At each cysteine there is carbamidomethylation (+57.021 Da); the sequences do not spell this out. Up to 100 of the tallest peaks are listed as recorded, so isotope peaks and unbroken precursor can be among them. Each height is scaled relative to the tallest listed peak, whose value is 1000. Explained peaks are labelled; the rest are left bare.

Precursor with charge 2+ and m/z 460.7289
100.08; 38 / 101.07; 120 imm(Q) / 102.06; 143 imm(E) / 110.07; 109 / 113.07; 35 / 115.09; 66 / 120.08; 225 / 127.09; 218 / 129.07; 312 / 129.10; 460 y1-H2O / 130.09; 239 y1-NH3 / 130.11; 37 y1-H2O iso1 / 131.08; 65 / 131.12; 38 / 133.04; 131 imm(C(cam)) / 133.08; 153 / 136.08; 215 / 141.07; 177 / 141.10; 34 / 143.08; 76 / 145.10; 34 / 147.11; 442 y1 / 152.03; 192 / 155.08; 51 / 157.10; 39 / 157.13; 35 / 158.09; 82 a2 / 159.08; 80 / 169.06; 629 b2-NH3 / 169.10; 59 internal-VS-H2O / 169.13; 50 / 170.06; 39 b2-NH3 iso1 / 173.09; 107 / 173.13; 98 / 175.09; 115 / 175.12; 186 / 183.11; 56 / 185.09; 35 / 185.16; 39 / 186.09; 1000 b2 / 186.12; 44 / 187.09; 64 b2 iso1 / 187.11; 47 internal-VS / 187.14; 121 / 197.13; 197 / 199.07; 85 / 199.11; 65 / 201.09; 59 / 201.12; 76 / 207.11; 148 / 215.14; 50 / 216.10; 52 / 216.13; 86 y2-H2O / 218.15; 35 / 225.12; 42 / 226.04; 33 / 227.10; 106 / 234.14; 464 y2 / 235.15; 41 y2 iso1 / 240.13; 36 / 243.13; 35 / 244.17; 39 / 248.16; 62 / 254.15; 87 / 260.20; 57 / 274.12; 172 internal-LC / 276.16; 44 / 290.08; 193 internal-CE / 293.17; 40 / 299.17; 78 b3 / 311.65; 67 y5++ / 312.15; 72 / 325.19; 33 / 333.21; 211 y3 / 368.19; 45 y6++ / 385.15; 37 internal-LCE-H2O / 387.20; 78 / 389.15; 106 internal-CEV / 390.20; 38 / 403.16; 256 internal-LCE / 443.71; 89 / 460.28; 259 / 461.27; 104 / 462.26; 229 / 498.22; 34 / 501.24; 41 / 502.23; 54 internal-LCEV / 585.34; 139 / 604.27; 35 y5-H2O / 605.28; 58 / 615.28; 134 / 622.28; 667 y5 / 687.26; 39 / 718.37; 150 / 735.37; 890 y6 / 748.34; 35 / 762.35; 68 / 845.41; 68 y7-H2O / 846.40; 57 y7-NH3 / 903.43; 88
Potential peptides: {"GQLCEVSK": "high"}
Calculated mass: 919.4433 Da | Matched intensity: 54% | Protein match: type I protein arginine methyltransferase (prmt1, F1R3J9) | Residues: 334-341 | Neutral mass: 919.443 Da | Residues the ladder does not order: G1-Q2, C4-E5

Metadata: The sample derives from Danio rerio. Recorded for this sample: material: larval heads. Digestion of the proteins employed trypsin. Which instrument? Q Exactive. The software merged each recognised isotope cluster into one peak at charge 1.